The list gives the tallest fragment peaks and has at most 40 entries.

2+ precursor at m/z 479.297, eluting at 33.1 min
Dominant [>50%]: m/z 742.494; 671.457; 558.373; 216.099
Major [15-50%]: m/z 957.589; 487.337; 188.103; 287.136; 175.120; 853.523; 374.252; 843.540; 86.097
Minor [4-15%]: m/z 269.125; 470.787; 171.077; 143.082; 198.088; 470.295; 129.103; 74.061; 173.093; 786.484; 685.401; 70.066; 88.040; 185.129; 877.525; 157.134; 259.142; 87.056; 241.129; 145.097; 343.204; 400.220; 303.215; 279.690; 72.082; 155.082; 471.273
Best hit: NTALAIAKR
Assignment confidence: 99%
Modified residues: none | Cleavages seen: 8 of 8 | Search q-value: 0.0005 | Precursor neutral mass: 956.579 Da | Residues whose order the peaks leave open: none
Assigned peaks: 742.494 (y7+) | 671.457 (y6+) | 558.373 (y5+) | 216.099 (b2+) | 957.589 (precursor+) | 487.337 (y4+) | 188.103 (a2+) | 287.136 (b3+) | 175.120 (y1+) | 374.252 (y3+) | 843.540 (y8+) | 86.097 (immonium L/I) | 269.125 (b3-H2O+) | 470.787 (precursor-NH3++) | 198.088 (b2-H2O+) | 470.295 (precursor-H2O++) | 74.061 (immonium T) | 173.093 (internal TA) | 185.129 (internal AL) | 157.134 (internal AL-CO) | 259.142 (a3+) | 87.056 (a1+) | 145.097 (internal TA-CO) | 400.220 (b4+) | 303.215 (y2+) | 279.690 (y5++) | 155.082 (internal TA-H2O)

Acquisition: The sample is from Homo sapiens. Sample conditions: extract: MHC class I immunoprecipitated peptides. Peptides analyzed as is, no protease digest. The data come from orbitrap.